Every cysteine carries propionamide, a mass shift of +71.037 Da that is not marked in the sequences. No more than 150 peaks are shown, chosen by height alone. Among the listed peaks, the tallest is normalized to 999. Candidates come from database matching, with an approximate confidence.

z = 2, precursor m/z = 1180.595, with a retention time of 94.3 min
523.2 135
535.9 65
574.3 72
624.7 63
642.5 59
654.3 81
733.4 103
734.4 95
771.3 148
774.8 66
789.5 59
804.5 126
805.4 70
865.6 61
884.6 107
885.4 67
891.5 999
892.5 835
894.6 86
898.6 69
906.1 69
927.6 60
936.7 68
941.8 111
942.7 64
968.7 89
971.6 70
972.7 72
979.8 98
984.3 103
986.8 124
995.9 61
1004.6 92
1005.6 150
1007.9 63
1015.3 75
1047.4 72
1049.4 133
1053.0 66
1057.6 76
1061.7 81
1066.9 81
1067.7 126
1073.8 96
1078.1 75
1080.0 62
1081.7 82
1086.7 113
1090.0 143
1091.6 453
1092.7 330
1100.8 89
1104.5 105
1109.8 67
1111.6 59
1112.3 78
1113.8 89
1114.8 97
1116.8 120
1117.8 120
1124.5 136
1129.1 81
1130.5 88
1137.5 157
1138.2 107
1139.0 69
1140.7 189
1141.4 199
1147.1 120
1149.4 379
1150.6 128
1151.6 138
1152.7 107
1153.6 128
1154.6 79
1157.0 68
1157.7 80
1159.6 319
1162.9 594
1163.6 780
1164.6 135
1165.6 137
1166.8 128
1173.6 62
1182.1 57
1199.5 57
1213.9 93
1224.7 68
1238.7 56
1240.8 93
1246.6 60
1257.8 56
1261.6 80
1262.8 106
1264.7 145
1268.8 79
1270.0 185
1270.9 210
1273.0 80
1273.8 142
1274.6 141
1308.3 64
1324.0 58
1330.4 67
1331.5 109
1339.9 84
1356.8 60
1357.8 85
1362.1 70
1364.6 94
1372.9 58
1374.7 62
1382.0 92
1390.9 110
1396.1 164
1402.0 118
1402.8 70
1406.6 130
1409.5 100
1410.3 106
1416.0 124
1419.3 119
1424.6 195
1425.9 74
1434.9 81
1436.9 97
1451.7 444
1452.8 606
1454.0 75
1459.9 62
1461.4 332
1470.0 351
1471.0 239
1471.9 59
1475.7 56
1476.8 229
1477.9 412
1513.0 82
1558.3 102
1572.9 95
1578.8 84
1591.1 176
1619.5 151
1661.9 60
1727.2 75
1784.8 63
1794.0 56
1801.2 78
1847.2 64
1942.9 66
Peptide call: IVETQEAISQVASISAGDEEVGK
Confidence: 0.90
Could also be: none
Modified residues: none | Chemical formula: C99H166N26O40 | Theoretical neutral mass: 2359.1755 Da | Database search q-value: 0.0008 | Source protein: Chaperonin GroEL (groEL, Q18CT5) | Taxon: Clostridioides difficile | Precursor neutral mass: 2359.175 Da | Order taken from the database: V2-I8, G17-K23
Identified fragments:
y7 733.4
y8 +A 804.5
y9 +S 891.5
y10 +I 1004.6
y11 +S 1091.6
y12 +A 1162.9
y13 +V 1261.6
y15 +SQ 1476.8
y22++ 1124.5
b8 884.6
b9 +S 971.6
b13 1356.8
b14 +I 1470.0
y14-NH3 1372.9
y15-NH3 1459.9
y16-NH3 1572.9
b10-H2O 1081.7
b13-NH3 1339.9
b14-NH3 1452.8
y8 isotope 805.4
b8 isotope 885.4
y11 isotope 1092.7
b14-NH3 isotope 1454.0
b14 isotope 1471.0

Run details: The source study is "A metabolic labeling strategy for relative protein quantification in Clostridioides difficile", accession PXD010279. Derived from Clostridioides difficile 630. Experimental condition: strain: 630Δerm; material: cells; extract: cytosolic protein fraction; medium: brain heart infusion (BHI) complex medium; time: late exponential phase; internal standard: 15N-labelled cells grown on 15N-CDCM. Digestion of the proteins employed trypsin. Measured on LTQ Orbitrap Velos (CID). Fragment m/z values are accurate only to about 0.5.